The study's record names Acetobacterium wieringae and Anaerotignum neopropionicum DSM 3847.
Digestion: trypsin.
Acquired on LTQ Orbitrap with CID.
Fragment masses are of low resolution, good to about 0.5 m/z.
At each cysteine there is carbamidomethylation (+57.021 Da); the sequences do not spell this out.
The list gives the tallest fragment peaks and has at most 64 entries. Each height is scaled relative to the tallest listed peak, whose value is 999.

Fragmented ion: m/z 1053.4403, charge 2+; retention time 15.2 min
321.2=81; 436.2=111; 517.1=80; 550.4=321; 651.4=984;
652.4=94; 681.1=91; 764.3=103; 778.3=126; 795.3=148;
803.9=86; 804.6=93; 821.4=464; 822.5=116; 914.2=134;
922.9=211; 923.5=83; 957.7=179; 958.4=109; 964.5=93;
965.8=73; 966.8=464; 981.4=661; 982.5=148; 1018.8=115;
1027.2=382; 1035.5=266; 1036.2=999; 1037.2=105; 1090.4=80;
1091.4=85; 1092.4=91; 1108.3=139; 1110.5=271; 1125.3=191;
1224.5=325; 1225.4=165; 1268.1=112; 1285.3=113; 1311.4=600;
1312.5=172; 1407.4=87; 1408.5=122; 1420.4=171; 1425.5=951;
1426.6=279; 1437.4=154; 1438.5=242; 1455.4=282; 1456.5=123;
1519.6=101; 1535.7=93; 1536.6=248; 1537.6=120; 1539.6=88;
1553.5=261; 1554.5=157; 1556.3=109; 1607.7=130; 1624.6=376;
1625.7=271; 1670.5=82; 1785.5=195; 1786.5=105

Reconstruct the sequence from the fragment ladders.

The precursor, m/z 1053.4403 with charge state 2+, has neutral mass 2104.866 Da.

y ions: C-terminus first, starting mass water plus a proton (19.018):
y(n) 321.2: +302.2 = an unassigned stretch
y(n) 436.2: +115.0 = D
y(n) 550.4: +114.2 = N
y(n) 651.4: +101.0 = T
y(n) 764.3: +112.9 = L/I
y(n) 821.4: +57.1 = G
y(n) 981.4: +160.0 = C(+57.02)
y(n) 1110.5: +129.1 = E
y(n) 1224.5: +114.0 = N
y(n) 1311.4: +86.9 = S
y(n) 1425.5: +114.1 = N
y(n) 1553.5: +128.0 = K/Q
y(n) 1624.6: +71.1 = A
Mass difference, last y ion to MH+: 481.3 = an unassigned stretch

b ions read from the N-terminal end; the starting point is a proton (1.007):
b(n) 681.1: +680.1 = an unassigned stretch
b(n) 795.3: +114.2 = N
b(n) 1125.3: +330.0 = an unassigned stretch
b(n) 1285.3: +160.0 = C(+57.02)
b(n) 1455.4: +170.1 = a gap consistent with A + V, or G + L/I
b(n) 1670.5: +215.1 = a gap consistent with K/Q + S, or N + T
b(n) 1785.5: +115.0 = D
Between the last b ion and the whole peptide (MH+ - H2O): 302.4 = an unassigned stretch

The steps fix [481.3]A(K/Q)NSNECGLTND[302.2], where a mass stands for residues that they leave open. I and L are not distinguished.

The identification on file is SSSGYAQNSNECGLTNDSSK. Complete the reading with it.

SSSGY weighs 481.181, for the gap of 481.3.
SSK weighs 302.159, for the gap of 302.2.
The peptide's calculated mass is 2104.860 Da.

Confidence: very high
Interpreted peaks: 321.2 y(3), 436.2 y(4), 550.4 y(5), 651.4 y(6), 652.4 y(6) iso1, 681.1 b(7), 764.3 y(7), 778.3 b(8)-NH3, 795.3 b(8), 821.4 y(8), 822.5 y(8) iso1, 922.9 y(17)^2, 966.8 y(18)^2, 981.4 y(9), 982.5 y(9) iso1, 1092.4 y(10)-H2O, 1108.3 b(11)-NH3, 1110.5 y(10), 1125.3 b(11), 1224.5 y(11), 1225.4 y(11) iso1, 1285.3 b(12), 1311.4 y(12), 1312.5 y(12) iso1, 1407.4 y(13)-H2O, 1408.5 y(13)-NH3, 1425.5 y(13), 1426.6 y(13) iso1, 1437.4 b(14)-H2O, 1438.5 b(14)-NH3, 1455.4 b(14), 1456.5 b(14) iso1, 1536.6 y(14)-NH3, 1537.6 y(14)-NH3 iso1, 1539.6 b(15)-NH3, 1553.5 y(14), 1554.5 y(14) iso1, 1607.7 y(15)-NH3, 1624.6 y(15), 1625.7 y(15) iso1, 1670.5 b(16), 1785.5 b(17), 1786.5 b(17) iso1